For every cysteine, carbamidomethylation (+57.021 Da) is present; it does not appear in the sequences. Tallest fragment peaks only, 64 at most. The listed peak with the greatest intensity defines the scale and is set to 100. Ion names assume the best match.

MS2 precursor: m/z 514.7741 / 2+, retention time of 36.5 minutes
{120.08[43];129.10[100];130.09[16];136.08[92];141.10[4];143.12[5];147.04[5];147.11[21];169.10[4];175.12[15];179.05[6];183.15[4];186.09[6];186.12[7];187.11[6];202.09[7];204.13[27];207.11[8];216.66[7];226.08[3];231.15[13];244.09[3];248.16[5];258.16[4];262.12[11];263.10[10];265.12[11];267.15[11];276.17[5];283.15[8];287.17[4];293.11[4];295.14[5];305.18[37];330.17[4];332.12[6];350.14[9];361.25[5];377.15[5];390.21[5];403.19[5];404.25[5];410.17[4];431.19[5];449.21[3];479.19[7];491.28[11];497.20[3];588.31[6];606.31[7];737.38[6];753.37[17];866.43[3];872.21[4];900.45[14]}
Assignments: 147.11: y1 | 204.13: y2 | 305.18: y3 | 404.25: y4 | 491.28: y5 | 606.31: y6 | 753.37: y7 | 900.45: y8 | 276.17: b2 | 129.10: y1-H2O | 130.09: y1-NH3 | 186.12: y2-H2O | 187.11: y2-NH3 | 287.17: y3-H2O | 588.31: y6-H2O | 295.14: y6-NH3(2+) | 258.16: b2-H2O | 332.12: int FDS-H2O | 350.14: int FDS | 410.17: int FFD | 449.21: int FDSV | 120.08: immonium F
Match: KFFDSVTGK
Confidence in the match: confident
PTMs: none | Chemical formula: C48H73N11O14 | Calculated mass: 1027.5338 Da | Mass error: -0.2 ppm | From protein: X8 domain-containing protein (PROFUN_10781, A0A2P6NCY2) | Species: Planoprotostelium fungivorum | Neutral mass: 1027.534 Da | Order taken from the database: none

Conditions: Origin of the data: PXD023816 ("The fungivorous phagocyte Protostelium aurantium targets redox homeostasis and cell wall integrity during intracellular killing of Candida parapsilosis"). The study covers Lodderomyces parapsilosis and Planoprotostelium fungivorum. Sample details: material: amoeba trophozoite cytoplasmic granules; medium: 2 mM phosphate buffer with Candida parapsilosis as food; extract: 2% acetic acid extract of membrane pellet, 10 kDa concentrated. The protein sample was treated with trypsin for digestion. Recorded on Q Exactive HF.